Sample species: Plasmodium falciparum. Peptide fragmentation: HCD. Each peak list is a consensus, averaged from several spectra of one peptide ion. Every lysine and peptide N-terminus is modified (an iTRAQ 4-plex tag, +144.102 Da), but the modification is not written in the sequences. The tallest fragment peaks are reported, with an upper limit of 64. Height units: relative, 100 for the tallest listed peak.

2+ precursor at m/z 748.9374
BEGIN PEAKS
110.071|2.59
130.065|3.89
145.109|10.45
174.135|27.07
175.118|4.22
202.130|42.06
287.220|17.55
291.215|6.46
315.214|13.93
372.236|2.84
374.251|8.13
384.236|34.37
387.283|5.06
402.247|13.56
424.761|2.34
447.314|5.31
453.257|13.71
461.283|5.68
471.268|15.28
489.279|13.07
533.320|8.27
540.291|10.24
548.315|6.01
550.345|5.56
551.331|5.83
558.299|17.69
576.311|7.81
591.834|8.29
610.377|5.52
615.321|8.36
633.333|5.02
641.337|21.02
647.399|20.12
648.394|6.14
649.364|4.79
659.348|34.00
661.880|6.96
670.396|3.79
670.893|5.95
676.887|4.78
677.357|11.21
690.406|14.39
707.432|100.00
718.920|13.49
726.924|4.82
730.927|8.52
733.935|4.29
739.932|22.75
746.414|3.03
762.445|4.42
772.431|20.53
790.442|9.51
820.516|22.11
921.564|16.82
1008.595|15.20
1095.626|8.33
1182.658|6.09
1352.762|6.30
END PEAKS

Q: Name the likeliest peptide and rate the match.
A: GISSSTLPYKR
Match confidence: 0.99
Next best: none close

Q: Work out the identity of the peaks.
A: 145.109 intact tag | 174.135 a1 | 175.118 y1 | 202.130 b1 | 287.220 a2 | 315.214 b2 | 374.251 a3 | 384.236 b3-H2O | 402.247 b3 | 447.314 y2 | 461.283 y6²⁺ | 471.268 b4-H2O | 489.279 b4 | 533.320 internal PYK | 548.315 y8²⁺ | 558.299 b5-H2O | 576.311 b5 | 591.834 y9²⁺ | 610.377 y3 | 649.364 a6 | 659.348 b6-H2O | 661.880 b10²⁺ | 677.357 b6 | 690.406 y4-NH3 | 707.432 y4 | 739.932 precursor-H2O²⁺ | 762.445 a7 | 772.431 b7-H2O | 790.442 b7 | 820.516 y5 | 921.564 y6 | 1008.595 y7 | 1095.626 y8 | 1182.658 y9

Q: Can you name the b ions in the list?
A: b1, b2, b3, b4, b5, b6, b7 and b10.

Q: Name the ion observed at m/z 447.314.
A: Peak at m/z 447.314, assigned y2: the last 2 residues (KR), charge 1+.

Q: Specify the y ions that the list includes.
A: y1, y2, y3, y4, y5, y6, y7, y8 and y9.